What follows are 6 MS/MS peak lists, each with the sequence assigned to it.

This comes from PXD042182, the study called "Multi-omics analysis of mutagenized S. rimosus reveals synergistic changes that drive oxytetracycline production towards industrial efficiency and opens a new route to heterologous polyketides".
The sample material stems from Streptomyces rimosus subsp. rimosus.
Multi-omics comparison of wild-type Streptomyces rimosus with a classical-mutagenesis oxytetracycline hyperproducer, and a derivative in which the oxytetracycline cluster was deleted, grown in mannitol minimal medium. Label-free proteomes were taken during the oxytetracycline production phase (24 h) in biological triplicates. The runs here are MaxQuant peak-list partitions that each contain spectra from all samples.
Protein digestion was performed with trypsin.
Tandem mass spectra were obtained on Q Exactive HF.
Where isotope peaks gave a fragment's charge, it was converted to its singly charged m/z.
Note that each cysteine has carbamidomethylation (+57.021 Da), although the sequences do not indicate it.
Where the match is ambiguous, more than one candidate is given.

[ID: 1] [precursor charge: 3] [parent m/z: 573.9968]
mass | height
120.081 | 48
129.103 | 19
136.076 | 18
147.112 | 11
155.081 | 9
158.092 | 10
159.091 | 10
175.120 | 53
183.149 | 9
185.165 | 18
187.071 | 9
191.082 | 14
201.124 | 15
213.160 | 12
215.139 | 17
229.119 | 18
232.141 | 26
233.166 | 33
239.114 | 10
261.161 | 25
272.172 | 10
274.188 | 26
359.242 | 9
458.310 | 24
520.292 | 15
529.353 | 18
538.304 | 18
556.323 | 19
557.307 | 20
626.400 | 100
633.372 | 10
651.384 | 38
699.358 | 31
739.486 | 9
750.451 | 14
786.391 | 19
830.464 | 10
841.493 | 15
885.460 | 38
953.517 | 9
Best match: HTLSVLVENTPGILAR, 99%
Theoretical neutral mass: 1718.9679 Da
Matched intensity: 38%
Source protein: Acetolactate synthase small subunit (ilvH, A0ABY3YXL2)
Position in protein: 4-19
Species: Streptomyces rimosus
Annotated peaks:
626.400 y6
175.120 y1
651.384 b6
529.353 y5
538.304 b5
841.493 y8
520.292 b5-18
750.451 b7
633.372 b6-18
158.092 y1-17
239.114 b2
953.517 y9-17
359.242 y3

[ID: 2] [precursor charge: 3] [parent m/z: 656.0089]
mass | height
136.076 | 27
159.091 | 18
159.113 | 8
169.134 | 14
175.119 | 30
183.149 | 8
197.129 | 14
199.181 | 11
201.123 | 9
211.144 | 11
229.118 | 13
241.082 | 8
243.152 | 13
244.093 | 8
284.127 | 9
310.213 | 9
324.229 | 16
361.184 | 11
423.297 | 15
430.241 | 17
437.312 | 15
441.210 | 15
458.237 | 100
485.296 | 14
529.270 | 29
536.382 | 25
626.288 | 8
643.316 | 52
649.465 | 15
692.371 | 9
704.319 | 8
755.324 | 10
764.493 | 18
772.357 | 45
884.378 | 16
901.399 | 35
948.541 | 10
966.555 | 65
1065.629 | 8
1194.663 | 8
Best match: VPLLLLDSDVEENAPGER, 98%
Theoretical neutral mass: 1965.0055 Da
Matched intensity: 82%
Source protein: glycogen phosphorylase (malP, A0ABY3YXX4)
Position in protein: 221-238
Species: Streptomyces rimosus
Annotated peaks:
458.237 y4
966.555 b9
643.316 y6
772.357 y7
901.399 y8
175.119 y1
529.270 y5
536.382 b5
764.493 b7
324.229 internal PLL
884.378 y8-17
649.465 b6
423.297 b4
441.210 y4-17
437.312 internal PLLL
169.134 a2
197.129 b2
229.118 internal LD
211.144 internal PL
361.184 y3
948.541 b9-18
284.127 internal PGE
310.213 b3
201.123 internal LD-28
626.288 y6-17
1065.629 b10
183.149 internal PL-28
1194.663 b11
244.093 internal EN

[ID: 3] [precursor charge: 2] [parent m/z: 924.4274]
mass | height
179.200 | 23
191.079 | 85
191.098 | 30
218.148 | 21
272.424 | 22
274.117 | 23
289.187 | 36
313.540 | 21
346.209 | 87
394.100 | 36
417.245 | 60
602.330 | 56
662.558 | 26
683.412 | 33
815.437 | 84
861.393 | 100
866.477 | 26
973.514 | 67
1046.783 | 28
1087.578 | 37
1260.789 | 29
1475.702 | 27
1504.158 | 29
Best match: GTGGTGGGDTNGTGGVNAAGAAK, 90%
Theoretical neutral mass: 1846.8405 Da
Matched intensity: 42%
Source protein: NADH-quinone oxidoreductase subunit C (nuoC1, A0ABY3Z4Q6)
Position in protein: 7-29
Species: Streptomyces rimosus
Annotated peaks:
346.209 y4
815.437 y10
973.514 y12
417.245 y5
602.330 y7
289.187 y3
218.148 y2

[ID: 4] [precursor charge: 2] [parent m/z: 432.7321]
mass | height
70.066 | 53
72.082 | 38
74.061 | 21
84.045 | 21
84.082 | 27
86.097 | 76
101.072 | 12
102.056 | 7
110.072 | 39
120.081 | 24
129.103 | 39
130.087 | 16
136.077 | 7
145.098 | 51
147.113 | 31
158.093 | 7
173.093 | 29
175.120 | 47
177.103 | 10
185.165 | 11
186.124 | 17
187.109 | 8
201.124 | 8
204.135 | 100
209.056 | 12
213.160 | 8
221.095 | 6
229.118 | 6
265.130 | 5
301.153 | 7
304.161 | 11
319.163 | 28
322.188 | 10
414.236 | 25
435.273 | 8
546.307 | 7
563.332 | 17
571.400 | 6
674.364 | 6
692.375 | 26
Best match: TAEQLFR, 99%
Theoretical neutral mass: 863.4501 Da
Matched intensity: 42%
Source protein: ABC1 atypical kinase-like domain-containing protein (ubiB2, A0ABY3Z3W9)
Position in protein: 50-56
Species: Streptomyces rimosus
Annotated peaks:
86.097 imm. L/I
145.098 a2
175.120 y1
173.093 b2
692.375 y5
120.081 imm. F
74.061 a1
84.045 imm. E-18
563.332 y4
101.072 imm. Q
322.188 y2
435.273 y3
102.056 imm. E
546.307 y4-17
158.093 y1-17
674.364 y5-18

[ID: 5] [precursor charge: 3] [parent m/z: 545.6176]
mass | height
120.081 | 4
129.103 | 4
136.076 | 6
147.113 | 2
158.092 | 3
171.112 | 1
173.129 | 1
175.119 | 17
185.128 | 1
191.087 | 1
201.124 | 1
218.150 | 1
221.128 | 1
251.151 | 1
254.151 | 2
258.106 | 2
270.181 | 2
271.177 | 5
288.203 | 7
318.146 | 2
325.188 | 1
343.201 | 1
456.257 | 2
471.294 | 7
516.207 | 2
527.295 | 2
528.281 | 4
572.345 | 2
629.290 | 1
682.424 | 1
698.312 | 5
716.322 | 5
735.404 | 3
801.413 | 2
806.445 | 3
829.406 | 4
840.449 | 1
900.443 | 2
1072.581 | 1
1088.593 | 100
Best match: DREDLSLAYTPGVAK, 99%
Theoretical neutral mass: 1633.8312 Da
Matched intensity: 25%
Source protein: NAD-dependent malic enzyme (SRIMR7_13035, A0ABY3YYS3)
Position in protein: 60-74
Species: Streptomyces rimosus
Annotated peaks:
471.294 y5
136.076 imm. Y
698.312 b6-18
716.322 b6
129.103 y1-18
829.406 b7
735.404 y7
806.445 y8
900.443 b8
801.413 a7
147.113 y1
572.345 y6
254.151 internal PGV
516.207 b4
201.124 y2-17
325.188 internal PGVA
218.150 y2
629.290 b5

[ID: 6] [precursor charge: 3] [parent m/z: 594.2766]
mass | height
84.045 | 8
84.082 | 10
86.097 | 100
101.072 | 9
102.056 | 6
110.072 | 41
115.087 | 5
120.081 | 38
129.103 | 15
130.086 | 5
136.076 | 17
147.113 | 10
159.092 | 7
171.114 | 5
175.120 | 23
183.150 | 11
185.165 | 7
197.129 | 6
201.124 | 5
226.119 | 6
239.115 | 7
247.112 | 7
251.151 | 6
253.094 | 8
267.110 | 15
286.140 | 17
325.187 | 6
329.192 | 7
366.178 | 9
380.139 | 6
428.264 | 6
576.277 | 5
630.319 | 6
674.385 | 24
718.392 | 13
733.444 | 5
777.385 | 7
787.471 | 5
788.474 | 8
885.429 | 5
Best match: TNDQMSDLVFSDVPGR, 90%
Theoretical neutral mass: 1779.8098 Da
Matched intensity: 40%
Source protein: cAMP receptor protein (crp5, A0ABY3Z127)
Position in protein: 134-149
Species: Streptomyces rimosus
Annotated peaks:
86.097 imm. L/I
120.081 imm. F
175.120 y1
101.072 imm. Q
84.045 imm. Q-17
777.385 y7
329.192 y3
428.264 y4
630.319 y6